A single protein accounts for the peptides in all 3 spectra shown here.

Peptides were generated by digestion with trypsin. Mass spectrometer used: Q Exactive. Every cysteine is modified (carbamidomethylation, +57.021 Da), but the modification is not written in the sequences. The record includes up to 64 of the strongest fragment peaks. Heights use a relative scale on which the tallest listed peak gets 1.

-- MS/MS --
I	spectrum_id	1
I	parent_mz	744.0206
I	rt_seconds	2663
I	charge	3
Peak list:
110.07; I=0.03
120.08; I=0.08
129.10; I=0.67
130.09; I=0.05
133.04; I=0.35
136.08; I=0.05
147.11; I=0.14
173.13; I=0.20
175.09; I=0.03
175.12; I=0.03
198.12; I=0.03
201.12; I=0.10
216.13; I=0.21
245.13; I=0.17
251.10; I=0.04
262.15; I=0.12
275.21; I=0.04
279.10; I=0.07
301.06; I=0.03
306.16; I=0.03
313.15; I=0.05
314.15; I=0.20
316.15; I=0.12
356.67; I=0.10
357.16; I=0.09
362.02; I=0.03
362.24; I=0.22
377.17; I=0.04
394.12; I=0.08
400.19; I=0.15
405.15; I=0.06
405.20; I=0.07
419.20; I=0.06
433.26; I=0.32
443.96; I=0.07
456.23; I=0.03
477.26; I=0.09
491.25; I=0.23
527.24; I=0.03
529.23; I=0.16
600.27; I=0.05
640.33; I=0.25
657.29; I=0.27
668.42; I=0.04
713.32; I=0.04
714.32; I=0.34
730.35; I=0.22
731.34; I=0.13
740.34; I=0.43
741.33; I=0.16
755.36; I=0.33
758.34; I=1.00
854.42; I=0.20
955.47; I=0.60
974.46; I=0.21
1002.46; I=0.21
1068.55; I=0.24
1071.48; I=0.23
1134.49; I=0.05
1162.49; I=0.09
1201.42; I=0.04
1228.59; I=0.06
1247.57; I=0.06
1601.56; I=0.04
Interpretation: RQDEAGTPFCITVDYDSKK (prob. 99%)
Annotation:
120.08,Imm-F
129.10,y1-H2O
130.09,y1-NH3
133.04,Imm-C(cam)
136.08,Imm-Y
147.11,y1
173.13,int. TV-CO
198.12,int. SK-H2O
201.12,int. TV
216.13,int. SK
245.13,int. PF
251.10,int. DY-CO
275.21,y2
279.10,int. DY
316.15,int. TVD
362.24,y3
394.12,int. DYD
400.19,b3
419.20,b8-H2O++
477.26,y4
529.23,b4
600.27,b5
640.33,y5
657.29,b6
730.35,a7
740.34,b7-H2O
755.36,y6
758.34,b7
854.42,y7
955.47,y8
1002.46,b9
1068.55,y9
1134.49,a10
1162.49,b10
1228.59,y10

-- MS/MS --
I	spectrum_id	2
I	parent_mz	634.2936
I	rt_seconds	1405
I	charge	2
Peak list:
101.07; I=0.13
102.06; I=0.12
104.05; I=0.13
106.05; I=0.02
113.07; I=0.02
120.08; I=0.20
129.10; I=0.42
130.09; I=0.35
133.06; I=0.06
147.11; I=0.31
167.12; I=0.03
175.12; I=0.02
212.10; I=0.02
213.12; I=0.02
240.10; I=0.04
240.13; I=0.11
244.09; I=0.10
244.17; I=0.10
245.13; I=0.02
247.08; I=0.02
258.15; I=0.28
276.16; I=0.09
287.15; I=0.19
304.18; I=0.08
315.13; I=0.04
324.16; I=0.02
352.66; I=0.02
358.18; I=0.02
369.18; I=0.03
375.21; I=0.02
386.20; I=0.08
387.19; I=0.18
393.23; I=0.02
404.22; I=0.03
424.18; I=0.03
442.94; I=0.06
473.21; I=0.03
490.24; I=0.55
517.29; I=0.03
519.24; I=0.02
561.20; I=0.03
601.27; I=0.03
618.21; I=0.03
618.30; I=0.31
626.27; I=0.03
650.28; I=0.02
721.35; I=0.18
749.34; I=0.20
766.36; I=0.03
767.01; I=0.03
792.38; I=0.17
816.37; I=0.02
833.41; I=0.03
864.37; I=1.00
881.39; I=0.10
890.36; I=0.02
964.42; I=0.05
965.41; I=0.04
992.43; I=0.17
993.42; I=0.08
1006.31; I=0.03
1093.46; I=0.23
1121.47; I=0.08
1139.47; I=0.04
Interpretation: FRADQMDQEK (prob. 99%)
Annotation:
101.07,Imm-Q
102.06,Imm-E
104.05,Imm-M
120.08,Imm-F
129.10,y1-H2O
130.09,y1-NH3
147.11,y1
244.09,int. DQ
247.08,int. MD
258.15,y2-H2O
276.16,y2
287.15,b2-NH3
304.18,b2
315.13,int. ADQ
358.18,b3-NH3
375.21,b3
386.20,y3-H2O
387.19,y3-NH3
404.22,y3
424.18,b7-NH3++
473.21,b4-NH3
490.24,b4
519.24,y4
601.27,b5-NH3
618.30,b5
650.28,y5
721.35,a6
749.34,b6
864.37,b7
992.43,b8
1121.47,b9

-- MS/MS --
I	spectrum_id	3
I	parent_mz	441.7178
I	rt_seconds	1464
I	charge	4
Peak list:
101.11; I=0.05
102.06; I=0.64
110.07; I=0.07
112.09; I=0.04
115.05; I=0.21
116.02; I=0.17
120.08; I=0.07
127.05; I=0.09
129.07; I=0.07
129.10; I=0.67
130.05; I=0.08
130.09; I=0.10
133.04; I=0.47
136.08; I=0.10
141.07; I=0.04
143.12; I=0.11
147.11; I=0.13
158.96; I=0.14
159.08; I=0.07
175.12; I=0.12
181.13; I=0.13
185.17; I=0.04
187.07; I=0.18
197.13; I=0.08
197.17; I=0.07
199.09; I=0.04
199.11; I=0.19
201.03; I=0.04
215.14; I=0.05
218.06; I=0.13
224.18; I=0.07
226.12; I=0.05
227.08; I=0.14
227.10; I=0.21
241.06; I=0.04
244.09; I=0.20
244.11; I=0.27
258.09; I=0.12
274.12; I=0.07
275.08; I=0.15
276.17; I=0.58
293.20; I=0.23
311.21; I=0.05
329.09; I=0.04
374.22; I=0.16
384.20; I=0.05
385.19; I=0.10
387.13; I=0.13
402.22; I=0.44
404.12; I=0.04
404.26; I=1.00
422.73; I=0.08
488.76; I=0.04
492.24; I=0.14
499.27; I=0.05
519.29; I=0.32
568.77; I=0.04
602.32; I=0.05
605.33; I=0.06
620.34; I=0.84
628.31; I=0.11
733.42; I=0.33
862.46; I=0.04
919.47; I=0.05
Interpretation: KICPECGGELTDTRK (prob. 99%)
Annotation:
101.11,a1
102.06,Imm-E
112.09,Imm-R-NH3
129.10,y1-H2O
130.09,y1-NH3
133.04,Imm-C(cam)
147.11,y1
224.18,b2-H2O
244.09,int. GGE
275.08,int. CGG
374.22,a3
384.20,b3-H2O
385.19,b3-NH3
387.13,int. CPE
402.22,b3
404.26,y3
422.73,y7-H2O++
488.76,y9++
499.27,b4
519.29,y4
568.77,y10++
602.32,y5-H2O
620.34,y5
628.31,b5
733.42,y6
862.46,y7
919.47,y8

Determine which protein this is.
Glycine--tRNA ligase (glyQS, A0A0B7GZ58, Treponema phagedenis).

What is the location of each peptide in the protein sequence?
FRADQMDQEK (102-111), KICPECGGELTDTRK (115-129), RQDEAGTPFCITVDYDSKK (398-416).

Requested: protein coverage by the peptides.
They account for 44 of the protein's 452 residues (10%).